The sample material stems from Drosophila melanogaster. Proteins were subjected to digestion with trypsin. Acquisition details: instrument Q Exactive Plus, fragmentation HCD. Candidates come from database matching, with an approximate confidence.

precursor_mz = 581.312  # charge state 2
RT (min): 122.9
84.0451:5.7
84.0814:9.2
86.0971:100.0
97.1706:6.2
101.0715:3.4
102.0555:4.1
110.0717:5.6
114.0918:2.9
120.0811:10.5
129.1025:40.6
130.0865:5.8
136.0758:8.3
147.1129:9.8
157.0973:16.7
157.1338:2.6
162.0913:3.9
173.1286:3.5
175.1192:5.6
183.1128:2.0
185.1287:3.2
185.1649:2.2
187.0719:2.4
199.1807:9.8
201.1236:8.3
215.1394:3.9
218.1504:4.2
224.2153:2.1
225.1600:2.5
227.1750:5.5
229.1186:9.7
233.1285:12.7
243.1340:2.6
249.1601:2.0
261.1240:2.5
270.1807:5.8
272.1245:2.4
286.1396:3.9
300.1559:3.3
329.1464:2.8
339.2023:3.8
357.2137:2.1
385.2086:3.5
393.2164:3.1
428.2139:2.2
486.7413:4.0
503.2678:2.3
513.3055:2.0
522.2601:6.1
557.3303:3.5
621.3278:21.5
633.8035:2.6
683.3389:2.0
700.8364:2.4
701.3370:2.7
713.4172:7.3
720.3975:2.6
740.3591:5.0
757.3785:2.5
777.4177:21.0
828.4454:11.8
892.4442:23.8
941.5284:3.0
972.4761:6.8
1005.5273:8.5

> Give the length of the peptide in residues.
Peptide length = 11 residues.

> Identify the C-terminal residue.
K, that is, lysine.

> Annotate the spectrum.
86.0971 imm. L/I
129.1025 a2
892.4442 y8
621.3278 y5
777.4177 y7
157.0973 b2
828.4454 y8-CH4SO
147.1129 y1
229.1186 internal ID
84.0814 imm. K-NH3
1005.5273 y9
201.1236 internal ID-CO
713.4172 y7-CH4SO
522.2601 y4
270.1807 b3
130.0865 y1-NH3
84.0451 imm. E-H2O
102.0555 imm. E
286.1396 internal IDG
385.2086 b4
557.3303 y5-CH4SO
393.2164 y3
941.5284 y9-CH4SO
720.3975 y6
272.1245 internal DGV
503.2678 y9++
357.2137 a4

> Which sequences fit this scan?
GVIDGVVEM[Oxidation]VK
Confidence in the match: very high, 99%
Alternative assignments: none found

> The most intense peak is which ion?
Ion: imm. L/I. m/z: 86.0971. Corresponds to the immonium ion of leucine or isoleucine.